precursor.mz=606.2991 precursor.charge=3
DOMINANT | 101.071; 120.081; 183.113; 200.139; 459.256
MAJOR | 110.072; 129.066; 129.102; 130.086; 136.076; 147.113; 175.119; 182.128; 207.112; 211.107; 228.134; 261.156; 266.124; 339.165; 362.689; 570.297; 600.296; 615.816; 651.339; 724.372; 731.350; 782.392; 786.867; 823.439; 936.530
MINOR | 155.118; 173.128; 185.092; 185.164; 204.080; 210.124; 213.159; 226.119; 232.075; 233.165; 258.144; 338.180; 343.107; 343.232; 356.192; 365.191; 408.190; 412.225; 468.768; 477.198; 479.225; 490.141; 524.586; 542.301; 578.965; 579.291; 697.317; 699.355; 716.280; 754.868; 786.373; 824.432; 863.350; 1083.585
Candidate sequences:
* QVQC(+57.02)AM(+15.99)FIVHQPTNK (secure, 99%)
Error: -0.3 ppm
Matched intensity: 69%
Neutral mass: 1815.875 Da
Peak identities:
m/z 101.07: a1
m/z 110.07: immonium H
m/z 120.08: immonium F
m/z 129.10: y1-H2O
m/z 130.09: y1-NH3
m/z 147.11: y1
m/z 185.16: int IV-CO
m/z 200.14: a2
m/z 204.08: int C(+57.02)A-CO
m/z 210.12: b2-H2O
m/z 211.11: b2-NH3
m/z 213.16: int IV
m/z 226.12: int QP
m/z 228.13: b2
m/z 232.08: int C(+57.02)A
m/z 261.16: y2
m/z 266.12: int HQ
m/z 338.18: b3-H2O
m/z 339.17: b3-NH3
m/z 356.19: b3
m/z 362.69: y6^2
m/z 365.19: int VHQ
m/z 412.23: y7^2
m/z 459.26: y4
m/z 468.77: y8^2
m/z 542.30: y9^2
m/z 600.30: precursor-H2O^3
m/z 615.82: y10^2
m/z 651.34: y11^2
m/z 699.36: y12-CH4SO^2
m/z 716.28: b6-H2O
m/z 724.37: y6
m/z 731.35: y12^2
m/z 786.37: y13-H2O^2
m/z 786.87: y13-NH3^2
m/z 823.44: y7
m/z 863.35: b7-H2O
m/z 936.53: y8
m/z 1083.59: y9

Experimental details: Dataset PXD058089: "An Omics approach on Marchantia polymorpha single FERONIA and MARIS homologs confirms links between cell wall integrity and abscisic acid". Origin (species): Marchantia polymorpha. Conditions of this sample: run type: fraction series; material: thallus with rhizoids; pooled conditions: Tak-1, Tak-2, Mpfer-1, Mpmri-1; extract: strong cation exchange fractionation; fraction: SCX fraction 8. Enzyme used for proteolysis: trypsin. The measurements used Q Exactive Plus as the mass spectrometer and HCD for fragmentation.